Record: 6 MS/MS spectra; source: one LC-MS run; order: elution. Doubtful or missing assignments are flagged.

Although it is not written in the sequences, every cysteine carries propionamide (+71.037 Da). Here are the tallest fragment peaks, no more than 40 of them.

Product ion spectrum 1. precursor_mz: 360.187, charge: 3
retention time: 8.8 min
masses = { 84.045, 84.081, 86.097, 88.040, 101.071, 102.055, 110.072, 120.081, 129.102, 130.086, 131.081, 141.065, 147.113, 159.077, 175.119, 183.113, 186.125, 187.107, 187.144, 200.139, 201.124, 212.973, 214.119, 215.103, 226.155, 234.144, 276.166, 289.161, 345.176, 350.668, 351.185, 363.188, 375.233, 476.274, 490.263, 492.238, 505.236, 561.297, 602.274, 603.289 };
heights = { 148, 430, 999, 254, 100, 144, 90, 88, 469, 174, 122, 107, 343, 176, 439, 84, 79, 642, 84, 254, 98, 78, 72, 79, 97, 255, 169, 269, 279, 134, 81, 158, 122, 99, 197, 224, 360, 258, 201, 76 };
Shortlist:
1) KPSSSDLESK selected as M+1 | secure
Cleavages seen: 5 of 9
Protein's organism: Bos taurus
Annotation: {"147.113": "y1", "234.144": "y2", "363.188": "y3", "476.274": "y4", "226.155": "b2", "602.274": "b6", "129.102": "y1-H2O", "130.086": "y1-NH3", "345.176": "y3-H2O", "84.045": "E-H2O immonium", "84.081": "K-NH3 immonium", "86.097": "L/I immonium", "88.040": "D immonium", "102.055": "E immonium"}

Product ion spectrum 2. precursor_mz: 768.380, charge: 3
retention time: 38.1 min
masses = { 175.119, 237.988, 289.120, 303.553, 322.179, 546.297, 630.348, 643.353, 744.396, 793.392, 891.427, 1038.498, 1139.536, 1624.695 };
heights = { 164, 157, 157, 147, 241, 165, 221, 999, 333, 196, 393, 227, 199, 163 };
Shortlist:
1) KATSEIYQNQTFM[Oxidation]TPGSNLR selected as M+1 | probable
Cleavages seen: 8 of 19
Protein's organism: Bos taurus
Annotation: {"175.119": "y1", "546.297": "y5", "643.353": "y6", "322.179": "y6²⁺", "744.396": "y7", "891.427": "y8", "1038.498": "y9", "1139.536": "y10", "630.348": "b6"}

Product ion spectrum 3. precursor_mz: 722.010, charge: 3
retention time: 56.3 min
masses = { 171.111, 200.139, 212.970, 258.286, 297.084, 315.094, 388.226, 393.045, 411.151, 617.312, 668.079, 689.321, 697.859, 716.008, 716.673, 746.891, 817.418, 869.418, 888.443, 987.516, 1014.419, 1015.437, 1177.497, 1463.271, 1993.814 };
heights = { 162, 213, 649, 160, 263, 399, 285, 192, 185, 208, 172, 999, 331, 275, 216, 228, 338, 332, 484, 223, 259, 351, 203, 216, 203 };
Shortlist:
1) [Formyl]-NGDLDEVKDYVAKGEDVNR | outside chance
Annotation: {"388.226": "y3", "689.321": "y6", "817.418": "y7", "888.443": "y8", "987.516": "y9", "746.891": "y13²⁺", "617.312": "y16³⁺", "315.094": "b3", "1014.419": "b9", "1177.497": "b10", "297.084": "b3-H2O", "411.151": "b4-NH3", "716.008": "p-H2O³⁺", "171.111": "VA internal", "200.139": "AK internal"}

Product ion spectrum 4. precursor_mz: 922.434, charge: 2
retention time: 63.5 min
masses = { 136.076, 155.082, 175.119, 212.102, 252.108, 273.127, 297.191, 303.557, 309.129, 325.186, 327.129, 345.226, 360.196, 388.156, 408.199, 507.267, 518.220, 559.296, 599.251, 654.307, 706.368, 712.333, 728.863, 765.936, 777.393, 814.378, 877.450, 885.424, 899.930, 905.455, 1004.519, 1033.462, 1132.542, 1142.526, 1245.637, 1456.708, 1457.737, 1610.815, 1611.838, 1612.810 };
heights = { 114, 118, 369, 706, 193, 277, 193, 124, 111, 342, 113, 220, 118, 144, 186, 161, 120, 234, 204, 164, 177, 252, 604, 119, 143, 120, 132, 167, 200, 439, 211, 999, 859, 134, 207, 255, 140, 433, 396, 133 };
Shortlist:
1) [Formyl]-IMDPNIVGSEHYDVAR | outside chance
Annotation: {"175.119": "y1", "345.226": "y3", "1033.462": "y9", "1132.542": "y10", "1245.637": "y11", "1456.708": "y13", "728.863": "y13²⁺", "273.127": "b2", "388.156": "b3", "599.251": "b5", "712.333": "b6", "212.102": "PN internal", "325.186": "PNI internal", "327.129": "DPN internal", "136.076": "Y immonium"}

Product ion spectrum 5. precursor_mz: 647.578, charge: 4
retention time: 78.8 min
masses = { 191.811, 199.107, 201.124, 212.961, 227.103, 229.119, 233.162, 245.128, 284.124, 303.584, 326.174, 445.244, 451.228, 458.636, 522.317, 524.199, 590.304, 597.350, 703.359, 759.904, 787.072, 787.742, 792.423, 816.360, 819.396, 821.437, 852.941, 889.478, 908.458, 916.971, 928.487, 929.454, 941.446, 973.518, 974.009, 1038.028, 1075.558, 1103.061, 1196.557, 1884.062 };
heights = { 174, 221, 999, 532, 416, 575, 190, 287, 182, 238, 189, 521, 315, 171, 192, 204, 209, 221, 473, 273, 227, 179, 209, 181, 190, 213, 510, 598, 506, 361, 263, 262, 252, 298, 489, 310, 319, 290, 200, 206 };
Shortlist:
1) VEGPEEIQWLSDKFSFYLKDR selected as M+1 | probable
Cleavages seen: 9 of 20
Annotation: {"928.487": "y7", "1075.558": "y8", "703.359": "y11²⁺", "759.904": "y12²⁺", "852.941": "y13²⁺", "916.971": "y14²⁺", "973.518": "y15²⁺", "1038.028": "y16²⁺", "590.304": "y19⁴⁺", "229.119": "b2", "908.458": "y14-NH3²⁺", "201.124": "a2", "284.124": "EGP internal"}

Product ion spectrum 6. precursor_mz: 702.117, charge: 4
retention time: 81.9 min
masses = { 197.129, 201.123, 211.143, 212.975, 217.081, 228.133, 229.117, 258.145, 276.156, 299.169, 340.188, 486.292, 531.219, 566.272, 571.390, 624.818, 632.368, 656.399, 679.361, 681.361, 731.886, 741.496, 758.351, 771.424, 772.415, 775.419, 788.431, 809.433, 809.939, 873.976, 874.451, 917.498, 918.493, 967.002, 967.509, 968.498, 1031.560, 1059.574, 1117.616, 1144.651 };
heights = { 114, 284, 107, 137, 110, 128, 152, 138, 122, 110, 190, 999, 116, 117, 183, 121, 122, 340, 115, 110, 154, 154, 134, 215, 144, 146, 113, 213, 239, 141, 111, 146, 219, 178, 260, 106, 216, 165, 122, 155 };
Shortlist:
1) GDVGMAGVAIDTVEDTKILFDGIPLEK selected as M+2 | probable
Cleavages seen: 11 of 26
Protein's organism: Bos taurus
Annotation: {"276.156": "y2", "486.292": "y4", "656.399": "y6", "771.424": "y7", "918.493": "y8", "1031.560": "y9", "1144.651": "y10", "809.433": "y14²⁺", "967.002": "y17²⁺", "531.219": "b6", "758.351": "b9", "258.145": "y2-H2O", "201.123": "TV internal", "211.143": "IP internal", "217.081": "DT internal", "228.133": "AGV internal", "229.117": "ID internal", "299.169": "AGVA internal", "340.188": "PLE internal", "809.939": "y14²⁺ 13C", "967.509": "y17²⁺ 13C"}

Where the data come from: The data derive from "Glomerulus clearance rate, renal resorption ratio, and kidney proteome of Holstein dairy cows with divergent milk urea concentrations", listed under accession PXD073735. Sample species: Bos taurus. Experimental condition: strain: German Holstein; material: kidney cortex and medulla; medium: total mixed ration, 15% crude protein. The protease used was trypsin. Instrument: Q Exactive HF.